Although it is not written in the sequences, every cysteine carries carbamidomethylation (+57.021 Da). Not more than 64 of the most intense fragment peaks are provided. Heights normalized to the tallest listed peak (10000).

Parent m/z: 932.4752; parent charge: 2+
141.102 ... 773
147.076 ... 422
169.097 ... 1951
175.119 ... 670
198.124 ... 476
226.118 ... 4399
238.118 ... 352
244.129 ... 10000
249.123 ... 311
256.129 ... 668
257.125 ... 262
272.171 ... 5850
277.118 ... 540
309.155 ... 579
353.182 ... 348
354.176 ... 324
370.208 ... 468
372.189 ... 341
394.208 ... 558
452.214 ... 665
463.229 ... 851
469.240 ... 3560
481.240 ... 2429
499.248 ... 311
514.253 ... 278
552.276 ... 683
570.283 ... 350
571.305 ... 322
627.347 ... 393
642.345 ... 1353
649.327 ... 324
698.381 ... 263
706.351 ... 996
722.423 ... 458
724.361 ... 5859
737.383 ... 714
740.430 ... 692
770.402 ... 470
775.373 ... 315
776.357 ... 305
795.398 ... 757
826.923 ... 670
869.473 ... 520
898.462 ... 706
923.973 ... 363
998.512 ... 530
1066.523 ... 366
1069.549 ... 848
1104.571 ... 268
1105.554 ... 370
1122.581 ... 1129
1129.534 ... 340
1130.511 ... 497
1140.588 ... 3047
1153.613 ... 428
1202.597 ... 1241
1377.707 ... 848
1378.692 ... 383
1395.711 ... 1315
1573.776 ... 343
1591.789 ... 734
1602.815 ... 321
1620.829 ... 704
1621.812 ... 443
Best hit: ELGAQKLEEAAPGTPQPAG (confident)
Calculated mass: 1862.9374 Da
Error: -0.8 ppm
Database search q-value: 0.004
Fragment assignments: 141.102 [internal AP-CO], 147.076 [y2], 169.097 [internal AP], 226.118 [y3-H2O], 238.118 [internal PGT-H2O], 244.129 [y3], 256.129 [internal PGT], 257.125 [internal GAQ], 353.182 [b4-H2O], 354.176 [y4-H2O], 370.208 [internal LGAQ], 372.189 [y4], 394.208 [internal PQPA], 452.214 [y5-NH3], 469.240 [y5], 481.240 [b5-H2O], 499.248 [b5], 552.276 [y6-H2O], 570.283 [y6], 627.347 [b6], 706.351 [y8-H2O], 722.423 [b7-H2O], 724.361 [y8], 740.430 [b7], 795.398 [y9], 869.473 [b8], 998.512 [b9], 1069.549 [b10], 1122.581 [b11-H2O], 1140.588 [b11], 1377.707 [b14-H2O], 1378.692 [b14-NH3], 1395.711 [b14], 1602.815 [b16-H2O], 1620.829 [b16], 1621.812 [y17]

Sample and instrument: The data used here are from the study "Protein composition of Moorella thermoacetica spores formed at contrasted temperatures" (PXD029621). The sample analysed here came from Moorella thermoacetica ATCC 39073. Sample details: strain: ATCC 39073; material: spores; treatment: sporulation at 55 °C; medium: meat liver agar; extract: total spore protein extract. Enzyme: trypsin. Fragmentation was carried out by HCD, with Exactive Plus as the instrument.